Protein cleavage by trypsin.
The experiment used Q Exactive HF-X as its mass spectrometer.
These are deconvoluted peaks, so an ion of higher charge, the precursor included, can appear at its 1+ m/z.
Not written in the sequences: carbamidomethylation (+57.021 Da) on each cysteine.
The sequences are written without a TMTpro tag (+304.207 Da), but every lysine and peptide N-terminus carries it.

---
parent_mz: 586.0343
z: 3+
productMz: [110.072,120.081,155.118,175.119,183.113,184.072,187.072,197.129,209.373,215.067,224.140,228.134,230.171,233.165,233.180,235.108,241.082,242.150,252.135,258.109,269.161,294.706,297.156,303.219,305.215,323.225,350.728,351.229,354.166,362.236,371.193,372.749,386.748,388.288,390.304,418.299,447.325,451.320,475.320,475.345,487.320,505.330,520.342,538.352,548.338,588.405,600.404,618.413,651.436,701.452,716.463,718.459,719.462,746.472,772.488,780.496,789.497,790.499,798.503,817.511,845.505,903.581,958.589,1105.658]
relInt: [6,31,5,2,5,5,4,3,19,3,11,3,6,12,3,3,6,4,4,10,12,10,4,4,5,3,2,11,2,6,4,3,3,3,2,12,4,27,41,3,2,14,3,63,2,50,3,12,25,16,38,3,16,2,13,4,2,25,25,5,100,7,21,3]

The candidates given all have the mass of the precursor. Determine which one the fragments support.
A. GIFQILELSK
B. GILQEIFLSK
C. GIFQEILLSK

Option: B; peptide: GILQEIFLSK. Matched b and y ions by option: 6 for A, 11 for B and 6 for C.

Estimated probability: 99%
Peak assignments: 120.081 [imm F], 242.150 [LQ internal], 258.109 [QE internal], 305.215 [intact tag], 362.236 [b1], 371.193 [LQE internal], 447.325 [a2], 451.320 [y1], 475.320 [b2], 520.342 [y2-18], 538.352 [y2], 588.405 [b3], 651.436 [y3], 716.463 [b4], 780.496 [y4-18], 798.503 [y4], 817.511 [a5], 845.505 [b5], 958.589 [b6], 1105.658 [b7]